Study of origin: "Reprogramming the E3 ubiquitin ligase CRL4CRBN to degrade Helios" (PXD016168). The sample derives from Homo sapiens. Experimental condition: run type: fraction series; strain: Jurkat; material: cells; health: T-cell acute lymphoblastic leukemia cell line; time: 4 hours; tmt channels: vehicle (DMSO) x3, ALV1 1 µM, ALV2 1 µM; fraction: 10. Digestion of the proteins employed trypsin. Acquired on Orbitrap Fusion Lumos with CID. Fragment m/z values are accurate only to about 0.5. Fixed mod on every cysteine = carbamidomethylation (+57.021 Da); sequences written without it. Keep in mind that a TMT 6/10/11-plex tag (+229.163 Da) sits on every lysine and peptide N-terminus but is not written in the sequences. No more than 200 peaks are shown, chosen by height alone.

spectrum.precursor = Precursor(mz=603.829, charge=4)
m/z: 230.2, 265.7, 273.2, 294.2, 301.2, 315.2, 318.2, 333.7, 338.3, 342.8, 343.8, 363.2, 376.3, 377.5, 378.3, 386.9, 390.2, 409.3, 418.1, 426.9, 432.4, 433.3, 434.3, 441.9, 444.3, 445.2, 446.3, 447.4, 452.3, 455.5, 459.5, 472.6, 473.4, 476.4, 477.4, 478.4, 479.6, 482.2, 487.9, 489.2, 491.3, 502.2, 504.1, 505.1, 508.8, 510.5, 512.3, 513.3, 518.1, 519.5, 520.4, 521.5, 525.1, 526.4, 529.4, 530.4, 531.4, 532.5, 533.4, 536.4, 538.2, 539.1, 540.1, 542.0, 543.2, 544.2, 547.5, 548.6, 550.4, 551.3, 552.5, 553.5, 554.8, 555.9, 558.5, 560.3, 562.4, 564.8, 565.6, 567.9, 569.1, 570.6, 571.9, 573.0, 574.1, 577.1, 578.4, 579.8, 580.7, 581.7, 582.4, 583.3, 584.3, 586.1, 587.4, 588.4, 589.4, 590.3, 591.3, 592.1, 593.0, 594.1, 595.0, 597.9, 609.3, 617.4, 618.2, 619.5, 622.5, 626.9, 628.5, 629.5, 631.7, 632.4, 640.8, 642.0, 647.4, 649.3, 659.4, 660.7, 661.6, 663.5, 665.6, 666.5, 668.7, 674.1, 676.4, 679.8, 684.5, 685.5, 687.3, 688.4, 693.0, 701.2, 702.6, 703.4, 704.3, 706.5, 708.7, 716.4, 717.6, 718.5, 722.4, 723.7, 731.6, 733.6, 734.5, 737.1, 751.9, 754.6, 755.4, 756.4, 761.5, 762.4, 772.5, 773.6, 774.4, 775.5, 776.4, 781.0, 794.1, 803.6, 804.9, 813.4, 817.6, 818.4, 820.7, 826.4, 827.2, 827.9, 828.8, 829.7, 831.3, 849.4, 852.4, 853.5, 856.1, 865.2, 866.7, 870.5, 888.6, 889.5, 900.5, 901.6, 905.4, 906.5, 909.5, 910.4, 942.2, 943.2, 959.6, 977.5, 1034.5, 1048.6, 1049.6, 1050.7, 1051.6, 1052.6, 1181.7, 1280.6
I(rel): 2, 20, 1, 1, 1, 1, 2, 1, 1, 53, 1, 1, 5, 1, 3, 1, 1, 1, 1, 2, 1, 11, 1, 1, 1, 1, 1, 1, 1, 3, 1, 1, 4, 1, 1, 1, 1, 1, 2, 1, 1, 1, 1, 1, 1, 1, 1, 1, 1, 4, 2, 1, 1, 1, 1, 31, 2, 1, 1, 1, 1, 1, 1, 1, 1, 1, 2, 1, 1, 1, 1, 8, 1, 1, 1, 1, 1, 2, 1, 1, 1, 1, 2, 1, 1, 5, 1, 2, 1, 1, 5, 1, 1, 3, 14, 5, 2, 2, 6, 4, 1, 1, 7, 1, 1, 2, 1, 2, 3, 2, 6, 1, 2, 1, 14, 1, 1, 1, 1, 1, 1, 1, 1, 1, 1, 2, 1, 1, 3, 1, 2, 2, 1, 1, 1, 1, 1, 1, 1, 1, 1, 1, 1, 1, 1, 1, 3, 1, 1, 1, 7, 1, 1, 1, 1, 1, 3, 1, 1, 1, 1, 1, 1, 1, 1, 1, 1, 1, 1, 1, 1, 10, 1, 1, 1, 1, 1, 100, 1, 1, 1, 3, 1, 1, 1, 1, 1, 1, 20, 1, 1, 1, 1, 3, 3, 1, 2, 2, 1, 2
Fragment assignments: 376.3: y1 +K; 433.3: y2 +G; 530.4: y3 +P; 265.7: y3++; 942.2: b18++; 342.8: y5++ or b4++; 587.4: y4 or b3; 829.7: y16++ or b15++; 865.2: y17++ or b16++; 434.3: y2 M+1; 531.4: y3 M+1
Likeliest peptide: EVEPAPVGGEHPSAAAPGPGK
Chance of being right: 99%
Modified residues: only the fixed ones; Chemical formula: C101[13C]8H172N26[15N]2O33; Calculated mass: 2411.2851 Da; Bond coverage: 3 of 20; Organism: Homo sapiens